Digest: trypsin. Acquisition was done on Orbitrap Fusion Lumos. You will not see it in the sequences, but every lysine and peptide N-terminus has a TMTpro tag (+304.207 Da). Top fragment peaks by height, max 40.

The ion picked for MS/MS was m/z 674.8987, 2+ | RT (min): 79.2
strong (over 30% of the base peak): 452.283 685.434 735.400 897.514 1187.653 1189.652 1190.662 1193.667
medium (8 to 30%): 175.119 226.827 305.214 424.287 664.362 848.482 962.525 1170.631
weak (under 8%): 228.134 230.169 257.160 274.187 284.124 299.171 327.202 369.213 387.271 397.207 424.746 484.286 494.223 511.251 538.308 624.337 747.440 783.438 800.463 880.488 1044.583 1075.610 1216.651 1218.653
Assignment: FPDAINLVR
Certainty: 0.99
Mods: only the fixed ones
Molecular formula: C56[13C]7H102N14[15N]2O16
Error: -0.5 ppm
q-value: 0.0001
Precursor neutral mass: 1347.783 Da
Fragment assignments: y1+ (175.12); y2+ (274.19); y3+ (387.27); y6+ (685.43); y7+ (800.46); y8+ (897.51); b1+ (452.28); b3+ (664.36); b4+ (735.40); b5+ (848.48); b6+ (962.53); b7+ (1075.61); y2-NH3+ (257.16); y4-NH3+ (484.29); y7-NH3+ (783.44); y8-NH3+ (880.49); a1+ (424.29); internal-IN (228.13); internal-PDA (284.12); internal-AIN (299.17); internal-NLV (327.20); internal-PDAI (397.21); internal-PDAIN (511.25); internal-PDAINL (624.34); tag ion (305.21)